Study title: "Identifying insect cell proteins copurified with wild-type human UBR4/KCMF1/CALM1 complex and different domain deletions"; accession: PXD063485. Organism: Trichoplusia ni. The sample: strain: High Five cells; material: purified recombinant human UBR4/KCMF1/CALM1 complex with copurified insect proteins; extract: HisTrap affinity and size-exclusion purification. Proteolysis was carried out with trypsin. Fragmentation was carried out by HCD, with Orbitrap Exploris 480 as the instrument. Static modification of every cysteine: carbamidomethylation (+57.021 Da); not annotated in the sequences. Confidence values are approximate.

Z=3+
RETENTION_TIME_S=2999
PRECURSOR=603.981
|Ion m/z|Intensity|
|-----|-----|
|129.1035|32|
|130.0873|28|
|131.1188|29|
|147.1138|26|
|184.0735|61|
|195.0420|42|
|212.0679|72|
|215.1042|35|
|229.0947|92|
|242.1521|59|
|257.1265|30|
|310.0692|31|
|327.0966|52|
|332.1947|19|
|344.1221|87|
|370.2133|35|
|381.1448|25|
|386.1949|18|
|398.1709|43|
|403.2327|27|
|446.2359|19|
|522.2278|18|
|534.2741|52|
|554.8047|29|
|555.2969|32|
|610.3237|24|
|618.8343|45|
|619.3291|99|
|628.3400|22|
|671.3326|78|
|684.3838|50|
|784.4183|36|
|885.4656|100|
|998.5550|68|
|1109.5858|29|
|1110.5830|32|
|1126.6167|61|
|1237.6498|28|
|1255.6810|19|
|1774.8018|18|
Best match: NNDVLQQLTIHMANAK (99%)
Mods: none
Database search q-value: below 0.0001
Organism: Trichoplusia ni
Measured neutral mass: 1808.921 Da
Order taken from the database: L5-Q6, N14-A15
Labelled peaks: {"y8": 885.4656, "y11-NH3^2+": 619.3291, "b2": 229.0947, "b3": 344.1221, "y6": 671.3326, "b2-NH3": 212.0679, "y9": 998.5550, "y10": 1126.6167, "internal LQ": 242.1521, "y5": 534.2741, "b3-NH3": 327.0966, "y12^2+": 684.3838, "y11-H2O^2+": 618.8343, "y7": 784.4183, "internal DV": 215.1042, "internal LQQ": 370.2133, "y1-H2O": 129.1035, "y10-NH3^2+": 555.2969, "y10-NH3 isotope": 1110.5830, "internal QQ": 257.1265, "y10-NH3": 1109.5858, "y10-H2O^2+": 554.8047, "y11-NH3": 1237.6498, "y1-NH3": 130.0873, "y4": 403.2327, "y1": 147.1138, "y3": 332.1947}